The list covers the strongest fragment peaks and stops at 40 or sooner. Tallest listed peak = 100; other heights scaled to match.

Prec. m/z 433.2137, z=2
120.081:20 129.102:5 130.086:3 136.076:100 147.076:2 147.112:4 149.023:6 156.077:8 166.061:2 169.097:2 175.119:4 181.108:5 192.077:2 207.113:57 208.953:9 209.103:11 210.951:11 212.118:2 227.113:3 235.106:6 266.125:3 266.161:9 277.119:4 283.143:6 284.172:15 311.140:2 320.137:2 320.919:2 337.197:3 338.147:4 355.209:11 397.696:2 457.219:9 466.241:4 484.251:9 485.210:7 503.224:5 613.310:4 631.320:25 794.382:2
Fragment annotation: 147.112 y1, 284.172 y2, 355.209 y3, 484.251 y4, 631.320 y5, 794.382 y6, 397.696 y6^2+, 235.106 b2, 129.102 y1-H2O, 130.086 y1-NH3, 266.161 y2-H2O, 337.197 y3-H2O, 466.241 y4-H2O, 613.310 y5-H2O, 207.113 a2, 181.108 int(AH-CO), 209.103 int(AH), 277.119 int(FE), 283.143 int(YF-CO), 311.140 int(YF), 320.137 int(EAH-H2O), 338.147 int(EAH), 120.081 imm F, 136.076 imm Y
Candidate: AYFEAHK - 99%
Mods: none | Chemical formula: C41H56N10O11 | Monoisotopic mass: 864.4130 Da | Share of listed intensity explained: 81% | Backbone bonds with an ion: 6 of 6

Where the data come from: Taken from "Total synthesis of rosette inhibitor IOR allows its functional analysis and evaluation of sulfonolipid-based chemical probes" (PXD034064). Proteolysis was carried out with trypsin.